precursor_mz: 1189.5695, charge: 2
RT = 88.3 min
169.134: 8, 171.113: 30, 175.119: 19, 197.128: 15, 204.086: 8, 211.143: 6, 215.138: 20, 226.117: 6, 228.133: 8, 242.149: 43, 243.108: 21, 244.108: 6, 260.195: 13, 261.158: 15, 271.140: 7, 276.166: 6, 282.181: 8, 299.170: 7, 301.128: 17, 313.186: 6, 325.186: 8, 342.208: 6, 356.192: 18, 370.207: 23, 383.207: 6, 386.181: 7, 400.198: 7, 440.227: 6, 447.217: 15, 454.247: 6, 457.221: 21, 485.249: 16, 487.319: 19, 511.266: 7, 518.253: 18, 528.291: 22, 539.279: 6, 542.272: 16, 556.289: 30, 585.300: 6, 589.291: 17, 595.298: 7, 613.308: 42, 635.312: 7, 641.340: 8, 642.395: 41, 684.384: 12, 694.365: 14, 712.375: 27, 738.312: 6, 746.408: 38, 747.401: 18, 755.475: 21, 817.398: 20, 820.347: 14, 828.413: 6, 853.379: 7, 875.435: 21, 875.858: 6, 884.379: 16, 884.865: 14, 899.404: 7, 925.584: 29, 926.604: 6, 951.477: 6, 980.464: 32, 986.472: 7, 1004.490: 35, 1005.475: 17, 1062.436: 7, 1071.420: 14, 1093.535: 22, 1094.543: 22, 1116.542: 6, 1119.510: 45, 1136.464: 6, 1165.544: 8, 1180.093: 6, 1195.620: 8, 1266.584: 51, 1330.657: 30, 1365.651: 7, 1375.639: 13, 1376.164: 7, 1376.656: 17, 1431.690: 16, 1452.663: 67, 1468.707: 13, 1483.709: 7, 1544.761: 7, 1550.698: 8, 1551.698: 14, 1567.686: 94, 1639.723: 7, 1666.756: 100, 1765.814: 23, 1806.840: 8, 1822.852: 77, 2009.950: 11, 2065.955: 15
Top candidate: AVAAGWGVVDWFDEEGSDNLLK (confident, 99%)
Molecular formula: C108H156N26O35
Mass error: +0.8 ppm
Matched intensity: 53%
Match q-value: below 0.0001
Measured neutral mass: 2377.124 Da
Fragment ions:
m/z 171.113: b2
m/z 228.133: int. NL
m/z 242.149: b3
m/z 244.108: int. GW
m/z 260.195: y2
m/z 299.170: int. VAAG
m/z 301.128: int. GWG
m/z 313.186: b4
m/z 370.207: b5
m/z 386.181: int. AAGW
m/z 400.198: int. GWGV
m/z 487.319: y4
m/z 528.291: a6
m/z 556.289: b6
m/z 595.298: b7-H2O
m/z 613.308: b7
m/z 684.384: a8
m/z 694.365: b8-H2O
m/z 712.375: b8
m/z 746.408: y7
m/z 875.435: y8
m/z 986.472: y9-H2O
m/z 1004.490: y9
m/z 1094.543: b11-H2O
m/z 1119.510: y10
m/z 1266.584: y11
m/z 1452.663: y12
m/z 1567.686: y13
m/z 1666.756: y14
m/z 1765.814: y15
m/z 1822.852: y16
m/z 2065.955: y18

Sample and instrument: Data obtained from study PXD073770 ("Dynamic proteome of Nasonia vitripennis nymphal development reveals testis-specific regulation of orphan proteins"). Sample species: Nasonia vitripennis. Proteins were digested with trypsin. What were the spectra measured on? Q Exactive HF.